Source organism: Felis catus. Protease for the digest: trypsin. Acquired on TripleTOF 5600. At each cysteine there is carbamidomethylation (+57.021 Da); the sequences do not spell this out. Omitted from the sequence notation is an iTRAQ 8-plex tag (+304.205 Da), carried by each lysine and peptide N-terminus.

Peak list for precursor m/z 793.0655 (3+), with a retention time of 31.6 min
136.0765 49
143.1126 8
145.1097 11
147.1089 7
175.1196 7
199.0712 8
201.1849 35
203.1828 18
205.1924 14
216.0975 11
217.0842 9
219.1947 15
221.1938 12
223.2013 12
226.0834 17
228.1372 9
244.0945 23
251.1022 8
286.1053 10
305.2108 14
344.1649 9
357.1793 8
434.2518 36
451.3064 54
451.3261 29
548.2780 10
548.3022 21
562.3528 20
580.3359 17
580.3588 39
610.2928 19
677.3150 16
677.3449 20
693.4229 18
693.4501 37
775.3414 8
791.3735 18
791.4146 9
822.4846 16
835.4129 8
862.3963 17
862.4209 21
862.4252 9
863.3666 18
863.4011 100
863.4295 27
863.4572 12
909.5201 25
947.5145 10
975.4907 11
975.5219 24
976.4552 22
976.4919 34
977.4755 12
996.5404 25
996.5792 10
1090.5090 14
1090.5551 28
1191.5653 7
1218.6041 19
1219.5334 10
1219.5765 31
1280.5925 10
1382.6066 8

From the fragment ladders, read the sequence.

The precursor at m/z 793.0655 with charge 3+ has a neutral mass of 2376.175 Da.

y series, read from the C-terminus, starting from water plus a proton (19.018):
y1 451.3261: +432.3083 = K(+304.21)
y2 580.3588: +129.0327 = E
y3 693.4501: +113.0913 = L/I
y4 822.4846: +129.0345 = E
y5 909.5201: +87.0355 = S
y6 996.5404: +87.0203 = S
Step from the last y ion to MH+: 1380.64 = a gap that this step does not resolve

b series read N-terminus first; origin at a proton (1.007):
b1 434.2518: +433.2445 = E with the terminal +304.21
b2 548.3022: +114.0504 = N
b3 677.3449: +129.0427 = E
b4 791.3735: +114.0286 = N
b5 862.4209: +71.0474 = A
b6 975.4907: +113.0698 = L/I

The complement of y 996.5404 lies 406.16 from b 975.4907: a gap that this step does not resolve

From these steps alone: ENENAL[406.16 Da]SSELEK. Any L could be I.

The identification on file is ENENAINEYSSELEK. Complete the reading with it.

NEY weighs 406.149, for the gap of 406.16.
Its calculated mass is 2376.191 Da, and the precursor gives 2376.175.

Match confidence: confident
Marked peaks: [(136.0765, "imm. Y"), (305.2108, "whole tag"), (357.1793, "INE internal"), (434.2518, "b1"), (451.3261, "y1"), (548.3022, "b2"), (562.3528, "y2-18"), (580.3588, "y2"), (677.3449, "b3"), (693.4501, "y3"), (791.3735, "b4"), (822.4846, "y4"), (862.4209, "b5"), (909.5201, "y5"), (947.5145, "a6"), (975.4907, "b6"), (996.5404, "y6"), (1218.6041, "b8")]